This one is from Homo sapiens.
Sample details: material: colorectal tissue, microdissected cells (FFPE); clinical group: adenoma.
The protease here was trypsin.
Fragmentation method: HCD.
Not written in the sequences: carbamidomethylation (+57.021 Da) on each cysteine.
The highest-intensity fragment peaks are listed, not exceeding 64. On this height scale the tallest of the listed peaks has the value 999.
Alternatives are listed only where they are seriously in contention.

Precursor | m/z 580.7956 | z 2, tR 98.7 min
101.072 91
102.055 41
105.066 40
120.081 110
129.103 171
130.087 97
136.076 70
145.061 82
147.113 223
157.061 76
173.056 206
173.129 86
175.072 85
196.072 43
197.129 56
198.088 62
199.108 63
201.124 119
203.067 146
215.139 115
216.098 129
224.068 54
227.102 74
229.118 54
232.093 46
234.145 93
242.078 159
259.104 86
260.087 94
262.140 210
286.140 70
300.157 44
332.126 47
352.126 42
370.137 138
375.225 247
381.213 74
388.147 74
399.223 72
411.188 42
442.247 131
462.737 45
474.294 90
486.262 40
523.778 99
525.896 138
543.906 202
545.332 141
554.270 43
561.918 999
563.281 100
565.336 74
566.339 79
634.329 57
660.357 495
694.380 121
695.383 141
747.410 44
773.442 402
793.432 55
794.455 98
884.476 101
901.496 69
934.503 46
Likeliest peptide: N[Deamidated]GSQIDAVLDK
Match probability: 0.99
PTMs: deamidation on N1 | Calculated monoisotopic mass: 1159.5721 Da | Intensity explained: 45% | Bonds covered: 9 of 10 | Protein's organism: Homo sapiens | Observed mass: 1159.577 Da | Order taken from the database: N1-G2
Fragment assignments:
101.072	Q immonium
129.103	y1-H2O
130.087	y1-NH3
145.061	a2
147.113	y1
173.056	b2
232.093	a3
242.078	b3-H2O
260.087	b3
262.140	y2
286.140	int DAV
300.157	int IDA
370.137	b4-H2O
375.225	y3
388.147	b4
399.223	int IDAV
442.247	y8-H2O 2+
474.294	y4
545.332	y5
660.357	y6
773.442	y7
884.476	y8-NH3
901.496	y8